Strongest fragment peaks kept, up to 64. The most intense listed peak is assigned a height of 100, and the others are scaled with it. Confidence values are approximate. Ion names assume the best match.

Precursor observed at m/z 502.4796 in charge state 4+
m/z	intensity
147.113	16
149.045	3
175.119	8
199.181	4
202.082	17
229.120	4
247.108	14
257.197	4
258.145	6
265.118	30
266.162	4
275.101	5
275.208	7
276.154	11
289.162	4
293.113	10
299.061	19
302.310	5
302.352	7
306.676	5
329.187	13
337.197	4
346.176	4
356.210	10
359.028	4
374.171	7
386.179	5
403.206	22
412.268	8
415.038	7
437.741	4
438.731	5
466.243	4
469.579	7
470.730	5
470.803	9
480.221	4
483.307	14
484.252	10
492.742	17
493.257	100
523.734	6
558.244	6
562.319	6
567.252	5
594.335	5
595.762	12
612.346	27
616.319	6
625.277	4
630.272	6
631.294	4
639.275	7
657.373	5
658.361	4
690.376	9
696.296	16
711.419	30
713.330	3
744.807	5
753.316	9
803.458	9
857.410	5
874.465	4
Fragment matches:
y1 +R 175.119
y2 +N 289.162
y3 +N 403.206
y5 +NV 616.319
y13++ 625.277
b9++ 480.221
b10++ +S 523.734
b11++ +S 567.252
b12++ +G 595.762
b13++ +S 639.275
b14++ +N 696.296
b15++ +N 753.316
y3-NH3 386.179
y6-NH3 713.330
b11-H2O++ 558.244
b13-H2O++ 630.272
b15-NH3++ 744.807
Putative peptide: RSDRNEGSGSSGSNNVNNR
Confidence in the match: very high
Chemical formula: C73H123N33O34
Theoretical neutral mass: 2005.8910 Da
Precursor mass error: -0.9 ppm
Cleavages seen: 11 of 18
Neutral mass: 2005.889 Da
Stretches of unproven order: R1-E6, G7-G9

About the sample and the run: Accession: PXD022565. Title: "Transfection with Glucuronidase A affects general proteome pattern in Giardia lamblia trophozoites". The sample originates from Giardia duodenalis assemblage B. The sample: strain: WBC6; material: trophozoites; genotype: wild type (untransfected); medium: modified TYI-S-33. Digestion enzyme: trypsin. Mass spectrometer: Q Exactive HF. Fragmentation method: HCD.